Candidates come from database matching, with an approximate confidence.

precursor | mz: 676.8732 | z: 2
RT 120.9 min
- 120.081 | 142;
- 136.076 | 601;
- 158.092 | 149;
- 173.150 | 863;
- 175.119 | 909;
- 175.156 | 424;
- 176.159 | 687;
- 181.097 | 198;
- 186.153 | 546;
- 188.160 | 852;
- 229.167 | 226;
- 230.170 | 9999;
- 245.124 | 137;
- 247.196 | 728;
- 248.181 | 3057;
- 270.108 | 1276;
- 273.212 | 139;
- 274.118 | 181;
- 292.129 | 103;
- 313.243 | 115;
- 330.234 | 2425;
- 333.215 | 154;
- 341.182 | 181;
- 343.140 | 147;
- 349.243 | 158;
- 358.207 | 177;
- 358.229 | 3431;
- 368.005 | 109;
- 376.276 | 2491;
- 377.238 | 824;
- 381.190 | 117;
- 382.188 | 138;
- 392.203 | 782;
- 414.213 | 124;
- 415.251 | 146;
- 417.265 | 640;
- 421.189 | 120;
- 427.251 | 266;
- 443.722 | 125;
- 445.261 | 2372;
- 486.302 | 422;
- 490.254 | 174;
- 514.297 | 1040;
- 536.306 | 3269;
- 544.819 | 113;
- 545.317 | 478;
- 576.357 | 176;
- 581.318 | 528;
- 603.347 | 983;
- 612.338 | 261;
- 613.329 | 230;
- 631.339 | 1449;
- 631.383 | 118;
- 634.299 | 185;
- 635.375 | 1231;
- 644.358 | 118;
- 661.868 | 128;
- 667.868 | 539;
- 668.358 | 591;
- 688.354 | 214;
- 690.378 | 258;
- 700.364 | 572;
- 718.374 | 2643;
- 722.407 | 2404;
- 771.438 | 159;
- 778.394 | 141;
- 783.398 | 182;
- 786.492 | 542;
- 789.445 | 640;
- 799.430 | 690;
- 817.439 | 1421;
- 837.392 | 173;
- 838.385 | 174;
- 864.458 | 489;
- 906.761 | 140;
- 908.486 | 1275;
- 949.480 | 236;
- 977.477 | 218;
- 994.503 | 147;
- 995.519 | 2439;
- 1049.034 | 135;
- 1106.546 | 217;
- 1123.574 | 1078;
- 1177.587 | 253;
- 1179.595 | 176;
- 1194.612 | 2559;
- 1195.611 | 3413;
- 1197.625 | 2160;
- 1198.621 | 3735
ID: [TMT6plex]-QSWSVC[Carbamidomethyl]K[TMT6plex]
Conf.: secure
Close rivals: none in contention
Modified residues: a TMT 6/10/11-plex tag on the N-terminus, carbamidomethylation on C6 and a TMT 6/10/11-plex tag on K7; Intensity explained: 56%; Bonds covered: 6 of 6; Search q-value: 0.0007; Stretches of unproven order: none
Assigned peaks:
230.170	intact tag
358.229	b1
536.306	y2
718.374	b4
376.276	y1
995.519	y6
330.234	a1
722.407	y4
445.261	b2
631.339	b3
817.439	b5
908.486	y5
635.375	y3
603.347	a3
799.430	b5-H2O
417.265	a2
789.445	a5
668.358	parent-NH3²⁺
700.364	b4-H2O
667.868	parent-H2O²⁺
427.251	b2-H2O
690.378	a4
949.480	a6
613.329	b3-H2O
977.477	b6
274.118	int SW

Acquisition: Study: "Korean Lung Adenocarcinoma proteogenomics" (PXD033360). Organism(s): Homo sapiens. Recorded for this sample: material: lung tissue; clinical group: never-smoker lung adenocarcinoma without EGFR or ALK alteration; extract: tryptic peptides, high-pH reversed-phase fraction, global proteome; fraction: 12. Digest: trypsin. Mass spectrometer: Q Exactive. Fragmentation method: HCD.